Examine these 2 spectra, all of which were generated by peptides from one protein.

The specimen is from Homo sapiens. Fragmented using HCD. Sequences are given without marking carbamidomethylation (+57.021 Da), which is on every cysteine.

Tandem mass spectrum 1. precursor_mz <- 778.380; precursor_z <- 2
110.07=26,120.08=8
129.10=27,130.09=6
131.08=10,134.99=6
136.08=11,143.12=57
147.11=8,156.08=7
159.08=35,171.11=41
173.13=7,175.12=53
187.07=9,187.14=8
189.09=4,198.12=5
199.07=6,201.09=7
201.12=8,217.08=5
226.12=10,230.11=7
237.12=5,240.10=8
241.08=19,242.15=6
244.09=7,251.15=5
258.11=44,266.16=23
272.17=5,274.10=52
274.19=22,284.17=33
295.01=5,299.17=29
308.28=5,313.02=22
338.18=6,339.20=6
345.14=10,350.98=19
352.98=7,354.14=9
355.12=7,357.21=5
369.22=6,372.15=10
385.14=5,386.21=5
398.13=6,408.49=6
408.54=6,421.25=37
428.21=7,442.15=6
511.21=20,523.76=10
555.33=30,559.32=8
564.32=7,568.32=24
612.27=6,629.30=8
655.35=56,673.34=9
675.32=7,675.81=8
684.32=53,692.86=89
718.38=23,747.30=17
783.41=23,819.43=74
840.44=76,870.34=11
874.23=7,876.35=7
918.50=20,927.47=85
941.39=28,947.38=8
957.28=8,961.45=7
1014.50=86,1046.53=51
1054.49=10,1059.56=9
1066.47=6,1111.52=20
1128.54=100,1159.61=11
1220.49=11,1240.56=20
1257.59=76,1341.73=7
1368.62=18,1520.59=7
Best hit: GLQENSSGQSFFVR
Estimated confidence: 0.99
Peak labels:
  1128.54 y10
  1014.50 y9
  927.47 y8
  1257.59 y11
  840.44 y7
  143.12 a2
  655.35 y5
  684.32 y12-H2O++
  175.12 y1
  258.11 int QE
  171.11 b2
  421.25 y3
  299.17 b3
  568.32 y4
  783.41 y6
  274.19 y2
  1111.52 y10-NH3
  1240.56 y11-NH3
  1368.62 y12-NH3
  372.15 int QEN
  354.14 int QEN-H2O
  240.10 int QE-H2O
  629.30 b6
  120.08 imm(F)
  244.09 int EN
  230.11 int QE-CO
  428.21 b4
  612.27 b6-NH3
  242.15 int LQ

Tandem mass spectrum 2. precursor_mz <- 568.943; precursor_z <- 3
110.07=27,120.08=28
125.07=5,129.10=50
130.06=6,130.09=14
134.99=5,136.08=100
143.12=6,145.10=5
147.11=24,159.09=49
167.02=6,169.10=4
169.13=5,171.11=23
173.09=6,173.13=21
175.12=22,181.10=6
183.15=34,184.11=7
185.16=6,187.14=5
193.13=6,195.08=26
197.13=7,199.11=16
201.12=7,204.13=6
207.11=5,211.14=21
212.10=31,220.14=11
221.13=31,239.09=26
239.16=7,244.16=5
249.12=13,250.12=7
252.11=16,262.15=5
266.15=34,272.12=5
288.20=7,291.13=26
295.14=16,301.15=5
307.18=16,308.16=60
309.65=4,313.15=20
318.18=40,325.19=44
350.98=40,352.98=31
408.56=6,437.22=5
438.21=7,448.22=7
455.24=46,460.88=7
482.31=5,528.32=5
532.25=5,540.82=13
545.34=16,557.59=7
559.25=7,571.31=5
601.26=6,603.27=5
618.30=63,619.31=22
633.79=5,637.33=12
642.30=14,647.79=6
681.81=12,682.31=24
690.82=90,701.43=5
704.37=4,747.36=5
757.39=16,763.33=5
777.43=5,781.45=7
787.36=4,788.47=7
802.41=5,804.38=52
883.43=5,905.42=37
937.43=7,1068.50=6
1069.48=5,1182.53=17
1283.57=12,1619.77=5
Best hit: NPLPTNYTWYHNGK
Estimated confidence: 0.99
Peak labels:
  136.08 imm(Y)
  690.82 y11++
  618.30 y5
  308.16 b3-NH3
  804.38 y6
  129.10 y1-H2O
  159.09 imm(W)
  455.24 y4
  325.19 b3
  318.18 y3
  905.42 y7
  183.15 int PL-CO
  212.10 b2
  110.07 imm(H)
  195.08 b2-NH3
  147.11 y1
  682.31 y11-NH3++
  171.11 int PT-CO
  211.14 int PL
  313.15 int PTN
  1182.53 y9
  252.11 int HN
  307.18 b3-H2O
  295.14 int PTN-H2O
  199.11 int PT
  130.09 y1-NH3
  642.30 y10++
  637.33 b6
  681.81 y11-H2O++
  1283.57 y10
  184.11 a2
  438.21 y4-NH3
  460.88 y11+++
  204.13 y2
  1068.50 y8
  181.10 int PT-H2O
  747.36 y12++
  437.22 y4-H2O
  301.15 y3-NH3
  763.33 int PTNYTW
  883.43 b8-H2O
  309.65 y5++

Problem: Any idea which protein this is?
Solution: B-cell receptor CD22 (CD22, P20273).

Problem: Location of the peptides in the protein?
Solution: NPLPTNYTWYHNGK (358-371), GLQENSSGQSFFVR (720-733).

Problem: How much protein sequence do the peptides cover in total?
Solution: Together they cover 28 out of 847 residues (3%).